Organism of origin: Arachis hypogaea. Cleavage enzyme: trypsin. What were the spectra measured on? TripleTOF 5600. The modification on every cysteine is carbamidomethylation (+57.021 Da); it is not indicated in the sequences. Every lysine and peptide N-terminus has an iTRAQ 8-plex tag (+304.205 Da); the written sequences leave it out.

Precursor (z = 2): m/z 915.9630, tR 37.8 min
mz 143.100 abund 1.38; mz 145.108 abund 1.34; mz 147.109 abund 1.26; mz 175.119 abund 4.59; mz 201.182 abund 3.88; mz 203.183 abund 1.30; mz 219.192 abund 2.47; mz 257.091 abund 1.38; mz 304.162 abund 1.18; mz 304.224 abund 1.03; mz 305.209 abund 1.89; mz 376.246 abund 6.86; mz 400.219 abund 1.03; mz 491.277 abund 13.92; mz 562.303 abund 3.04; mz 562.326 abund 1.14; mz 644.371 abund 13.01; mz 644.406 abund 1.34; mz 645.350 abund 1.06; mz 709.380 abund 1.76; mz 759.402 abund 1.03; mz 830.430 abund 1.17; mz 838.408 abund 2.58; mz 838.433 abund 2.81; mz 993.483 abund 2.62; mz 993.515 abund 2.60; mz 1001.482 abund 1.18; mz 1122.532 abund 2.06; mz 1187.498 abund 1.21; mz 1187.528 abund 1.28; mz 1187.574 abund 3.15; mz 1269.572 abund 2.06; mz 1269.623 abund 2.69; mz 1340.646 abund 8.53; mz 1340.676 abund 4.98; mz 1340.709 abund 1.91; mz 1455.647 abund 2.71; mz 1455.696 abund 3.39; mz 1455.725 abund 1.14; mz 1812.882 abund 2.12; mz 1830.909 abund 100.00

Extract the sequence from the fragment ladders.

The 2+ precursor at m/z 915.9630 corresponds to a neutral mass of 1829.911 Da.

Reading from the C-terminal end, the y series starts at water plus a proton (19.018):
y1 175.119: +156.101 = R
y2 304.162: +129.043 = E
y? 644.371: +340.209 = a gap, not read here
y? 759.402: +115.031 = D
y? 830.430: +71.028 = A
y? 1122.532: +292.102 = a gap, perhaps E + Y
y? 1340.646: +218.114 = a gap, perhaps A + F
From: last y ion; to: whole peptide (MH+); difference: 490.27 = a gap, perhaps W, or A + D, or E + G, after taking off the terminal +304.21

With a proton (1.007) as the starting point, the b ladder from the N-terminus reads:
b1 376.246: +375.239 = A with the terminal +304.21
b2 491.277: +115.031 = D
b3 562.303: +71.026 = A
b4 709.380: +147.077 = F
b5 838.433: +129.053 = E
b6 1001.482: +163.049 = Y

Reading, N- to C-terminus: ADAFEYAD<gap 340.209>ER (unresolved stretches are given as masses).

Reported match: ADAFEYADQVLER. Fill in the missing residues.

- QVL: calculated 340.211, observed 340.209
Calculated mass 1829.910 Da; observed 1829.911 Da.

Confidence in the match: 99%
Peak assignments:
175.12 y1 +R
304.16 y2 +E
644.37 y5 +QVL
759.40 y6 +D
830.43 y7 +A
993.52 y8 +Y
1122.53 y9 +E
1269.62 y10 +F
1340.65 y11 +A
1455.70 y12 +D
376.25 b1 +A
491.28 b2 +D
562.30 b3 +A
709.38 b4 +F
838.43 b5 +E
1001.48 b6 +Y
1187.57 b8 +AD
400.22 y3-17
1830.91 p